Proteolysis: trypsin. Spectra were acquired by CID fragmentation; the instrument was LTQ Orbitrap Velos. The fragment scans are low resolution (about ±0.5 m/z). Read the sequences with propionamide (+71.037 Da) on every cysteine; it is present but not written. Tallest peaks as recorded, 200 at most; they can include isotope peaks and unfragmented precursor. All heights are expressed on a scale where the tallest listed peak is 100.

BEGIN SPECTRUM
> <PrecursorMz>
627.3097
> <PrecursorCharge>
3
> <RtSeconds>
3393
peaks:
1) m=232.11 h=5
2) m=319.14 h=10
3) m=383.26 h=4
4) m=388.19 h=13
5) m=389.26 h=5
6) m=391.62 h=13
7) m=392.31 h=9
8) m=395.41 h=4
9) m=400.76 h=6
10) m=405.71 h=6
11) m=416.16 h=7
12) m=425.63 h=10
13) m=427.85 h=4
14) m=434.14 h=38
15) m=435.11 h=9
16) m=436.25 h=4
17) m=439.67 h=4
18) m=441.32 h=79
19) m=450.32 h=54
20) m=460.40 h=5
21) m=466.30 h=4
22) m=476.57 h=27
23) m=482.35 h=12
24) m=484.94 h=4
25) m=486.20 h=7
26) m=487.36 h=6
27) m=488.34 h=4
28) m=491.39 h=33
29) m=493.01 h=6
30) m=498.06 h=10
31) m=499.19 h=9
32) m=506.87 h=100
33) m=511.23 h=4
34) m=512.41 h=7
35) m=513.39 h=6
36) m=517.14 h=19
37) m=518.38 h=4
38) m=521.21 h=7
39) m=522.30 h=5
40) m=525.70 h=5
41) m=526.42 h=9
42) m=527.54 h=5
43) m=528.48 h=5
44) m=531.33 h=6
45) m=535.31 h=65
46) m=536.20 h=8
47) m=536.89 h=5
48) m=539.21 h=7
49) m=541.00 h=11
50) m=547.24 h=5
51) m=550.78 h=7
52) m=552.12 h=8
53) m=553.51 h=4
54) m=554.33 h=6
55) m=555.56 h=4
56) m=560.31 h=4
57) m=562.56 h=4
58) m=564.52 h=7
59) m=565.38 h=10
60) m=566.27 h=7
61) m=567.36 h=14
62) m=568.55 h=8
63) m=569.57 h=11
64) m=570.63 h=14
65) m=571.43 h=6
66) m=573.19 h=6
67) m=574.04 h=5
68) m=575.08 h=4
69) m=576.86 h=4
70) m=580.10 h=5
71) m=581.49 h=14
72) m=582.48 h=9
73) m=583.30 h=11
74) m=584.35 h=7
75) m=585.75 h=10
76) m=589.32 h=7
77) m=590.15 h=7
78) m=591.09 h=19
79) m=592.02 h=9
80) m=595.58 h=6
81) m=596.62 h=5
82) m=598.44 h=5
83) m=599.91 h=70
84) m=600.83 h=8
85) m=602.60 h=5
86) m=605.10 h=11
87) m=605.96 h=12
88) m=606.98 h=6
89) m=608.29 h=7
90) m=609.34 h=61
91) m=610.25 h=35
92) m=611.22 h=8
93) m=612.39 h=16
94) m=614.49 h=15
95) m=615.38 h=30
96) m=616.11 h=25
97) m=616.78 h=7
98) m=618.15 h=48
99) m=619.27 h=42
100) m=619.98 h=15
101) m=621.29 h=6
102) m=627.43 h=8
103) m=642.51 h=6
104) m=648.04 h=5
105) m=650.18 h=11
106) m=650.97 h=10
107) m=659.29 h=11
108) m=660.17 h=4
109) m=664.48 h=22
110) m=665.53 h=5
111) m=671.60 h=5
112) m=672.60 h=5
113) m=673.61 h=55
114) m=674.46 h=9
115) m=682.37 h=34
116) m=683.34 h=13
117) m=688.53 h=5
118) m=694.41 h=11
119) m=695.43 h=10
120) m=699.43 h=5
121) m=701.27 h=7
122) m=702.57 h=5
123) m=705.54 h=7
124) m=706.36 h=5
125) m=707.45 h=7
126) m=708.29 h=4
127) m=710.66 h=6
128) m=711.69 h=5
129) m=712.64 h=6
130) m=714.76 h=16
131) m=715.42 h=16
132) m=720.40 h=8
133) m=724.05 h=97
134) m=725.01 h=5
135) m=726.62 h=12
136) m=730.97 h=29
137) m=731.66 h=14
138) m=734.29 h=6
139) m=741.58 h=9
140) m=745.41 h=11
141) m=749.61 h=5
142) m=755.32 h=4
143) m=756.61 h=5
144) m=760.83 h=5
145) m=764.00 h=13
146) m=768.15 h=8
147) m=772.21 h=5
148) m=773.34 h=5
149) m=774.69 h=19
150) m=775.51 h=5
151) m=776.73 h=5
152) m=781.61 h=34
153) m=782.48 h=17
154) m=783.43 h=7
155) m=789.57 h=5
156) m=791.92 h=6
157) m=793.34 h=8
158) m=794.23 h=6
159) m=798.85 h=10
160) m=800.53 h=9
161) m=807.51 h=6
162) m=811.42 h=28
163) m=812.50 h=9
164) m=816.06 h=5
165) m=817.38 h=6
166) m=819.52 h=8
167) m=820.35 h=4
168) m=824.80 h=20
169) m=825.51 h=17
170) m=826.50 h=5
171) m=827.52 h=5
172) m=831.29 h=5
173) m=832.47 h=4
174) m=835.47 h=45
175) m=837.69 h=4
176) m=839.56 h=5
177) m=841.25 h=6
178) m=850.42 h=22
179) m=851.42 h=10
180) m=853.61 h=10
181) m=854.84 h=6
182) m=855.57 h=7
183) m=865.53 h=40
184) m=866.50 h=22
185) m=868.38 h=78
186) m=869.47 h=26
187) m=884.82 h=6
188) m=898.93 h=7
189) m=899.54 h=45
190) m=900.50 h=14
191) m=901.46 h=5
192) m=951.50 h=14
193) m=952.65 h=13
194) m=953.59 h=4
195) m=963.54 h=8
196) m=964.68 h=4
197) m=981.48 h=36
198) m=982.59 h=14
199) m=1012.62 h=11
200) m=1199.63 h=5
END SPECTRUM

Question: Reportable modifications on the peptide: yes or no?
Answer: None to report.

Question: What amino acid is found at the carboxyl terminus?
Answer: Arginine [R].

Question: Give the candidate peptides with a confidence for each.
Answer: RQDVEATVIGEFTDSGR
Reliability: 99%
Other possibilities: none in contention

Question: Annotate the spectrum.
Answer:
* 232.11 = y2
* 319.14 = y3
* 434.14 = y4
* 435.11 = y4 iso1
* 441.32 = b8-H2O²⁺
* 450.32 = b8²⁺
* 491.39 = y9²⁺
* 506.87 = b9²⁺
* 535.31 = y5
* 536.20 = y5 iso1
* 541.00 = y10²⁺
* 599.91 = b11²⁺
* 673.61 = b12²⁺
* 682.37 = y6
* 683.34 = y6 iso1
* 699.43 = b6
* 724.05 = b13²⁺
* 781.61 = b14²⁺
* 800.53 = b7
* 811.42 = y7
* 812.50 = y7 iso1
* 853.61 = b16²⁺ or y16-H2O²⁺
* 868.38 = y8
* 869.47 = y8 iso1
* 899.54 = b8
* 900.50 = b8 iso1
* 981.48 = y9
* 982.59 = y9 iso1
* 1012.62 = b9

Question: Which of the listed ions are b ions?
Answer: b6, b7, b8, b9, b11, b12, b13 and b14.

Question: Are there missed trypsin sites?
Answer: The sequence shows 1: after R1.